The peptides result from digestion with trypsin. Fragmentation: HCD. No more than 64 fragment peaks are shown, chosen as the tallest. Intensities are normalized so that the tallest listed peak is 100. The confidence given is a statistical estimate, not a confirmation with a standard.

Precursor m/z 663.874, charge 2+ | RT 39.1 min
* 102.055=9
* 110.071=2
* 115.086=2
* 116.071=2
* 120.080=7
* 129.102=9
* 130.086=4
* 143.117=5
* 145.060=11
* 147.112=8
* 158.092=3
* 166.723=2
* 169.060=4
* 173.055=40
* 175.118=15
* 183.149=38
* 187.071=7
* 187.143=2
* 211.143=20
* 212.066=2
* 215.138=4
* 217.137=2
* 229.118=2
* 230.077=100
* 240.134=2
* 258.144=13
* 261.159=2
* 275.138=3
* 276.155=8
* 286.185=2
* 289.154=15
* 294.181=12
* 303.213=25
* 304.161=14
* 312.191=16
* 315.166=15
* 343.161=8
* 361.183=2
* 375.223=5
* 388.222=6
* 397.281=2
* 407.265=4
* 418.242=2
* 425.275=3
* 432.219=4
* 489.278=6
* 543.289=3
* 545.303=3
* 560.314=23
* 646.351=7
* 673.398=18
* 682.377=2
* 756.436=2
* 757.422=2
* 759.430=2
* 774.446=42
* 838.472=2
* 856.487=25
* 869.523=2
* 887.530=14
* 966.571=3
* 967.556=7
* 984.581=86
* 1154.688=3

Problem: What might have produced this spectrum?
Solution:
* [+43.0058]-EGLPLTIAADRK, probability 0.99

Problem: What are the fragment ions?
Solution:
102.055  imm(E)
129.102  y1-H2O+
130.086  y1-NH3+
145.060  a1+
147.112  y1+
173.055  b1+
183.149  internal-LP-CO
187.071  internal-AD
187.143  internal-LT-CO
211.143  internal-LP
212.066  b2-H2O+
215.138  internal-LT
230.077  b2+
286.185  y2-NH3+
294.181  internal-PLT-H2O
303.213  y2+
312.191  internal-PLT
315.166  a3+
343.161  b3+
418.242  y3+
425.275  internal-LPLT
489.278  y4+
543.289  y5-NH3+
560.314  y5+
673.398  y6+
756.436  y7-H2O+
757.422  y7-NH3+
774.446  y7+
838.472  b8+
869.523  y8-H2O+
887.530  y8+
966.571  y9-H2O+
967.556  y9-NH3+
984.581  y9+
1154.688  y11+